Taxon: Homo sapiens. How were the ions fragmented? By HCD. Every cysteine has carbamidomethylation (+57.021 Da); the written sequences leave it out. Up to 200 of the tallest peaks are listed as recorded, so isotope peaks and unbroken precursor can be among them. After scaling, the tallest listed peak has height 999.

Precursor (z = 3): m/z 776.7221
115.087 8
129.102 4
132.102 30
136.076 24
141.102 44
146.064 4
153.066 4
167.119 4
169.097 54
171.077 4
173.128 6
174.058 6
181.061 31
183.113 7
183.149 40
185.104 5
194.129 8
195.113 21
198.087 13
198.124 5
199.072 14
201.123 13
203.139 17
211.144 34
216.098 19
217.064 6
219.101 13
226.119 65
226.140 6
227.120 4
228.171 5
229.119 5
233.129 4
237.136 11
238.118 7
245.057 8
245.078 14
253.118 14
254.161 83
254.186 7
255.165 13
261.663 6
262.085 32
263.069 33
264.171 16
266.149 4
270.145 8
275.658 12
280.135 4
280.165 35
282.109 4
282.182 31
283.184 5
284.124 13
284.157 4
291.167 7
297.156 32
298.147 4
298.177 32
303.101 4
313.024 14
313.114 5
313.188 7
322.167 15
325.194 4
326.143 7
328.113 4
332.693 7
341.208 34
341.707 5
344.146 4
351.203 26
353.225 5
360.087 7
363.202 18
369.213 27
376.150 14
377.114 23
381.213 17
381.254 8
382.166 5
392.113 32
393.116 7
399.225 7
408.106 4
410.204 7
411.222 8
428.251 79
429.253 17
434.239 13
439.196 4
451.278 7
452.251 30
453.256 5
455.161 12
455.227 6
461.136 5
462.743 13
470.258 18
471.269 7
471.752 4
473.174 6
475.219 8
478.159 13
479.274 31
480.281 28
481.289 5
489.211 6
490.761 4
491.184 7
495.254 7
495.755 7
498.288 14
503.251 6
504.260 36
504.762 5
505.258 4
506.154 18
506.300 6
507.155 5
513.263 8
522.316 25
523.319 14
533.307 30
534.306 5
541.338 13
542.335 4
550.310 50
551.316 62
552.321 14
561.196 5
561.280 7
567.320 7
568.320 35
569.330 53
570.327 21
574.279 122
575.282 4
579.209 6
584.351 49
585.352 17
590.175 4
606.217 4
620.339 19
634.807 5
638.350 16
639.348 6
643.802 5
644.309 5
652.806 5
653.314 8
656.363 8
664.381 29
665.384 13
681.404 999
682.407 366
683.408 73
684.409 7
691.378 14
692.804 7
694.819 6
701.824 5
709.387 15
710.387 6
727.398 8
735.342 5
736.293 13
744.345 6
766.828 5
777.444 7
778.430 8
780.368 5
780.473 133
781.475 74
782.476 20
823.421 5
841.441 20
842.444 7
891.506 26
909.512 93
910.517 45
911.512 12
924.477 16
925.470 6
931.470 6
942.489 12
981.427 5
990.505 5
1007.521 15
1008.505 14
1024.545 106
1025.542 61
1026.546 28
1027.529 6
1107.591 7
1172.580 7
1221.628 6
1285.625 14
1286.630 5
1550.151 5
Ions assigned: 132.102 [y1+ +L], 203.139 [y2+ +A], 428.251 [y4+ +PQ], 584.351 [y5+ +R], 681.404 [y6+ +P], 341.208 [y6++], 780.473 [y7+ +V], 909.512 [y8+ +E], 1024.545 [y9+ +D], 1285.625 [y11+ +NM[+15.9949]], 169.097 [b2+ +AP], 282.182 [b3+ +L], 369.213 [b4+ +S], 470.258 [b5+ +T], 569.330 [b6+ +V], 656.363 [b7+ +S], 727.398 [b8+ +A], 841.441 [b9+ +N], 942.489 [b10+ +T], 313.188 [y3-H2O+], 411.222 [y4-NH3+], 567.320 [y5-NH3+], 664.381 [y6-NH3+], 332.693 [y6-NH3++], 891.506 [y8-H2O+], 1007.521 [y9-NH3+], 504.260 [y9-NH3++], 1221.628 [y11-CH4SO+], 634.807 [y11-NH3++], 264.171 [b3-H2O+], 351.203 [b4-H2O+], 452.251 [b5-H2O+], 551.316 [b6-H2O+], 638.350 [b7-H2O+], 709.387 [b8-H2O+], 924.477 [b10-H2O+], 141.102 [a2+], 254.186 [a3+], 541.338 [a6+], 173.128 [int LS-CO], 183.113 [int LS-H2O], 183.149 [int PL-CO], 198.087 [int NT-H2O], 198.124 [int PQ-CO], 201.123 [int LS], 211.144 [int PL], 216.098 [int NT], 226.119 [int PQ], 229.119 [int EV], 245.078 [int DE], 254.161 [int PR], 262.085 [int NM[+15.9949]], 263.069 [int M[+15.9949]D], 280.165 [int PLS-H2O], 297.156 [int PQA], 298.177 [int PLS], 344.146 [int DEV], 377.114 [int NM[+15.9949]D], 392.113 [int M[+15.9949]DE], 399.225 [int PLST], 453.256 [int RPQA], 478.159 [int TNM[+15.9949]D], 479.274 [int PRPQ], 491.184 [int M[+15.9949]DEV], 498.288 [int PLSTV], 506.154 [int NM[+15.9949]DE], 550.310 [int PRPQA], 227.120 [int PQ isotope], 255.165 [int PR isotope], 283.184 [b3+ isotope], 341.707 [y6++ isotope], 393.116 [int M[+15.9949]DE isotope], 429.253 [y4+ isotope], 504.762 [y9-NH3++ isotope], 507.155 [int NM[+15.9949]DE isotope], 552.321 [b6-H2O+ isotope], 585.352 [y5+ isotope], 639.348 [b7-H2O+ isotope], 665.384 [y6-NH3+ isotope], 682.407 [y6+ isotope], 683.408 [y6+ 2nd isotope], 684.409 [y6+ 3rd isotope], 710.387 [b8-H2O+ isotope], 781.475 [y7+ isotope], 782.476 [y7+ 2nd isotope], 842.444 [b9+ isotope], 910.517 [y8+ isotope], 911.512 [y8+ 2nd isotope], 1025.542 [y9+ isotope], 1026.546 [y9+ 2nd isotope], 1286.630 [y11+ isotope]
ID: APLSTVSANTTNM[+15.9949]DEVPRPQAL
Chance of being right: 99%
Modified residues: oxidation on M13
Elemental formula: C97H162N28O36S
Calculated mass: 2327.1427 Da
Share of listed intensity explained: 78%
Backbone bonds with an ion: 18 of 21
Protein match: Low density lipoprotein receptor adapter protein 1 (LDLRAP1, Q5SW96)
Position in protein: 221-242
Species: Homo sapiens
Neutral mass: 2327.144 Da